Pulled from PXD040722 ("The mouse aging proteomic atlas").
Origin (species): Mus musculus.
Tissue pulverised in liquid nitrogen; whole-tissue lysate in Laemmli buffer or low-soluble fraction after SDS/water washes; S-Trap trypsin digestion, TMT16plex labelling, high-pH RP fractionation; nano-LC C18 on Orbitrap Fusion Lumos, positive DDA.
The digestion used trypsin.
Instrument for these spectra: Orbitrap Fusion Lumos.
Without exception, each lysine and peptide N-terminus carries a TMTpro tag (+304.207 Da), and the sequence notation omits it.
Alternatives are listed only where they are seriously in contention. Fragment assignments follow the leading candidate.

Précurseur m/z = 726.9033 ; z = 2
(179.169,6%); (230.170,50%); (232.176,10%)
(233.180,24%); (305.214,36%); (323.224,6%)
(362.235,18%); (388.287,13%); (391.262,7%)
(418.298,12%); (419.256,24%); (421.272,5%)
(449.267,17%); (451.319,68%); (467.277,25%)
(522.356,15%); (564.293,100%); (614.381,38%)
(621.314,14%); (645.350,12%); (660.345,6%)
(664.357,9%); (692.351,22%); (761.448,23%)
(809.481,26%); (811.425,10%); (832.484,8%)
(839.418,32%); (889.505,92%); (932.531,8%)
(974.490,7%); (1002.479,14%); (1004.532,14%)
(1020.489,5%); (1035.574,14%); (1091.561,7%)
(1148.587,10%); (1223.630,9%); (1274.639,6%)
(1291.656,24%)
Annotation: b(3) (564.293) | y(5) (889.505) | y(1) (451.319) | y(2) (614.381) | cleaved tag (305.214) | b(6) (839.418) | y(3) (761.448) | b(5) (692.351) | b(1) (362.235) | b(2) (449.267) | b(4) (621.314) | b(7) (1002.479) | y(6) (1004.532) | a(6) (811.425) | a(5) (664.357) | y(4) (832.484) | a(7) (974.490) | y(7) (1091.561) | a(2) (421.272)
Peptide: GSN[+0.9840]GAFYK - confident
Mods: deamidation on N3 | Chemical formula: C54[13C]14H103N11[15N]4O19 | Monoisotopic mass: 1451.7906 Da | Precursor error: +1.0 ppm | Explained intensity: 63% | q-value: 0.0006 | Stretches of unproven order: none